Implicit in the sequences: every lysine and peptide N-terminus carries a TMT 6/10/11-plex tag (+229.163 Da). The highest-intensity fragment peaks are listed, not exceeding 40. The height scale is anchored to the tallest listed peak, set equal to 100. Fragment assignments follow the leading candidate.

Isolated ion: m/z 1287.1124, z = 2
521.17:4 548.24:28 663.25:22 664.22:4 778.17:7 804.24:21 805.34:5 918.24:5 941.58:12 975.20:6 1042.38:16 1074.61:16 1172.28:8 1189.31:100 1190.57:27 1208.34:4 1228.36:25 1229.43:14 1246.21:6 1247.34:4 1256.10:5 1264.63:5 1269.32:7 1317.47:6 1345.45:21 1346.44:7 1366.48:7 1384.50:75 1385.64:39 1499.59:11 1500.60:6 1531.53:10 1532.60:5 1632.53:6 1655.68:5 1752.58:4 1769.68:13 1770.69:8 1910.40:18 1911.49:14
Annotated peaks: [(548.24, "y3"), (663.25, "y4"), (778.17, "y5"), (1042.38, "y7"), (1384.50, "y10"), (1499.59, "y11"), (1655.68, "y13"), (1769.68, "y14"), (521.17, "b2"), (804.24, "b5"), (918.24, "b6"), (975.20, "b7"), (1189.31, "b9"), (1345.45, "b11"), (1531.53, "b12"), (1632.53, "b13"), (1366.48, "y10-H2O"), (1752.58, "y14-NH3"), (1172.28, "b9-NH3"), (1317.47, "a11"), (1228.36, "y8 or b10-H2O"), (805.34, "b5 isotope"), (1346.44, "b11 isotope"), (1385.64, "y10 isotope"), (1500.60, "y11 isotope"), (1532.60, "b12 isotope"), (1770.69, "y14 isotope")]
Plausible peptides:
1. QYAN(-nh3)DNGVDGVWTYDDATK | tentative
2. Q(-nh3)YANDNGVDGVWTYDDATK | speculative
3. QYANDN(-nh3)GVDGVWTYDDATK | speculative
Observed mass: 2572.210 Da

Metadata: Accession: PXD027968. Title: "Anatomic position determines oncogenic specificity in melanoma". Material from Homo sapiens was analysed. Digestion enzyme: trypsin. How were the spectra acquired? On Orbitrap Fusion Lumos, using CID. Low-resolution MS/MS; allow 0.5 m/z on fragment masses.